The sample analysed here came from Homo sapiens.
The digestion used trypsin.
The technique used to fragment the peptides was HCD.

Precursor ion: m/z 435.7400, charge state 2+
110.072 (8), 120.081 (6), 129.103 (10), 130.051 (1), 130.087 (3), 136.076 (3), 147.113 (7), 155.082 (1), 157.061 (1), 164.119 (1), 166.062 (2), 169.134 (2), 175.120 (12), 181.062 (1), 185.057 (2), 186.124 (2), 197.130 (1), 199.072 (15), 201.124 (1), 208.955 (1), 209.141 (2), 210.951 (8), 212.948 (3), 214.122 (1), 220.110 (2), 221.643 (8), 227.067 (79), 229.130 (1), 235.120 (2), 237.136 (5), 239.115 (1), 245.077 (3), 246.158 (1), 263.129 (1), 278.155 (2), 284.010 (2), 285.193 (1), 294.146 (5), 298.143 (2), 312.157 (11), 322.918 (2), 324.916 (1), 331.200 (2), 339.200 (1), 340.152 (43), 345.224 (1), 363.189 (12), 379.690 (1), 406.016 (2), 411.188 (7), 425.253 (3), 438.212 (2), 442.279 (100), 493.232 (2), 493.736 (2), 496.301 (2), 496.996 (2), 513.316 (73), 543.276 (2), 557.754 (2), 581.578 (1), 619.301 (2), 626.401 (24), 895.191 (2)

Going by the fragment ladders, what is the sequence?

Since the precursor at m/z 435.7400 has charge 2+, its neutral mass is 869.465 Da.

y-ion ladder, read starting at the C-terminus, from H2O plus a proton (19.018):
y1 175.120: +156.102 = R
y2 246.158: +71.038 = A
y3 345.224: +99.066 = V
y4 442.279: +97.055 = P
y5 513.316: +71.037 = A
y6 626.401: +113.085 = L/I
Between the last y ion and the whole peptide (MH+): 244.07 = a gap consistent with D + E, or M(+15.99) + P

Take a proton (1.007) as the start and read the b series from the N-terminus:
b1 130.051: +129.044 = possibly E
b2 245.077: +115.026 = D

Together the steps give <129.044>DLAPVAR, with each open stretch written as its mass. Each L may be isoleucine.

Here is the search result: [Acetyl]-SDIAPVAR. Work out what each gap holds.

129.044: [Acetyl]-S, 129.043 by calculation
Its calculated mass is 869.461 Da, and the precursor gives 869.465.

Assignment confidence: very high
Identified fragments: b1+ = 130.05, internal PV-CO = 169.13, y1+ = 175.12, internal PV = 197.13, y4++ = 221.64, b2-H2O+ = 227.07, y2-NH3+ = 229.13, b2+ = 245.08, y2+ = 246.16, b3-H2O+ = 340.15, y3+ = 345.22, b4-H2O+ = 411.19, y4-NH3+ = 425.25, y4+ = 442.28, y5+ = 513.32, y6+ = 626.40